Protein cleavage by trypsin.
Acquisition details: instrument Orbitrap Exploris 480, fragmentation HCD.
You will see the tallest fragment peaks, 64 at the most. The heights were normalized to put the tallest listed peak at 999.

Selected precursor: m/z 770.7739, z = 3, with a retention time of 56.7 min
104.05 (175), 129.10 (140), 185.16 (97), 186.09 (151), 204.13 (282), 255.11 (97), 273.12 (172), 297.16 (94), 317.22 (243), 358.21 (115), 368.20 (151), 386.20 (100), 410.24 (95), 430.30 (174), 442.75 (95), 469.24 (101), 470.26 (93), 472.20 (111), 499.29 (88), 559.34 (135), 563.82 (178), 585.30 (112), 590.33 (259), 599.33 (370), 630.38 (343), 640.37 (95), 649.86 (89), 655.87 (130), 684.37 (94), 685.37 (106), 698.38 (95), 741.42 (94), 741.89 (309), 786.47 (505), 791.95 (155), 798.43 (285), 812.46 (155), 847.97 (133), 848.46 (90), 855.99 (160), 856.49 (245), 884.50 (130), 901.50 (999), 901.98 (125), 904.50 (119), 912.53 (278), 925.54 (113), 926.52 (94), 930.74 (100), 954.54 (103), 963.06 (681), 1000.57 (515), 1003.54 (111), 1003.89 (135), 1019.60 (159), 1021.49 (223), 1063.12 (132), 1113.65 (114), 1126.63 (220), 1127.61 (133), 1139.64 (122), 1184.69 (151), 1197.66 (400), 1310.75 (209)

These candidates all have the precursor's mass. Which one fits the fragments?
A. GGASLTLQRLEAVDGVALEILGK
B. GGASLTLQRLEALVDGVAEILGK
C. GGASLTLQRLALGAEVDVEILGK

Option: B; peptide: GGASLTLQRLEALVDGVAEILGK. Matched b and y ions per candidate: 22 for A, 28 for B and 16 for C.

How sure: very high
Fragment annotation:
901.50	y(9)
963.06	y(18)(2+)
1000.57	y(10)
786.47	y(8)
1197.66	b(12)
599.33	b(12)(2+)
630.38	y(6)
204.13	y(2)
912.53	y(17)(2+)
590.33	b(12)-18(2+)
856.49	y(16)(2+) 13C
317.22	y(3)
1126.63	b(11)
1310.75	b(13)
563.82	b(11)(2+)
430.30	y(4)
273.12	b(4)
855.99	y(16)(2+)
1019.60	y(19)(2+)
791.95	y(15)(2+)
186.09	b(3)
368.20	b(5)-18
1184.69	y(12)
129.10	y(1)-18
559.34	y(5)
1063.12	y(20)(2+)
655.87	b(13)(2+)
884.50	b(9)
358.21	a(5)
1113.65	y(11)
954.54	y(18)-17(2+)
469.24	b(6)-18
386.20	b(5)
255.11	b(4)-18
442.75	b(9)(2+)
499.29	b(10)(2+)